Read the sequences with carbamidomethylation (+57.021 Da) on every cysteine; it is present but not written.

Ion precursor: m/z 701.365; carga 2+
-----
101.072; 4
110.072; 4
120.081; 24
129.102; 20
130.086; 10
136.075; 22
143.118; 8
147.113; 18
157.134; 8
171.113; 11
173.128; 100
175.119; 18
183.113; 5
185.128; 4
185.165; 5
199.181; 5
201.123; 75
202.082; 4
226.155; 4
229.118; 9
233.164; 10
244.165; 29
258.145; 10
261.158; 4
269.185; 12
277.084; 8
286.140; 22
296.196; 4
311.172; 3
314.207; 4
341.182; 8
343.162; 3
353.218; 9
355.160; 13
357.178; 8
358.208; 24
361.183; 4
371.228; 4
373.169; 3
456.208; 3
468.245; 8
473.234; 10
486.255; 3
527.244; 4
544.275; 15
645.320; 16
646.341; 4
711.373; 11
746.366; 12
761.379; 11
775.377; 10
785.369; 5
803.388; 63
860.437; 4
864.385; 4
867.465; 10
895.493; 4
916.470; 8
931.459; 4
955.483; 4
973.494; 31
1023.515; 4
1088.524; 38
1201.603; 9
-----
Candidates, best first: {"SLIDGLGATSENPK": "98%"}
Explained intensity: 64%
Bonds covered: 9 of 13
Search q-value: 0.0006
Order taken from the database: S1-L2, A8-E11
Assigned peaks:
| m/z | ion |
|---|---|
| 129.102 | y1-H2O |
| 130.086 | y1-NH3 |
| 143.118 | internal GL-CO |
| 147.113 | y1 |
| 171.113 | internal GL |
| 173.128 | a2 |
| 183.113 | b2-H2O |
| 201.123 | b2 |
| 226.155 | y2-H2O |
| 229.118 | internal ID |
| 244.165 | y2 |
| 286.140 | internal IDG |
| 296.196 | b3-H2O |
| 314.207 | b3 |
| 341.182 | y3-NH3 |
| 343.162 | internal DGLG |
| 358.208 | y3 |
| 468.245 | b5-H2O |
| 486.255 | b5 |
| 746.366 | y7 |
| 803.388 | y8 |
| 916.470 | y9 |
| 955.483 | y10-H2O |
| 973.494 | y10 |
| 1088.524 | y11 |
| 1201.603 | y12 |

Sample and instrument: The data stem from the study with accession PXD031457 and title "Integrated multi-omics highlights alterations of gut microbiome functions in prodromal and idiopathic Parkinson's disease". Experimental condition: organism: human gut metagenome; material: feces. The proteins had been digested by trypsin. Note that the instrument was Q Exactive HF.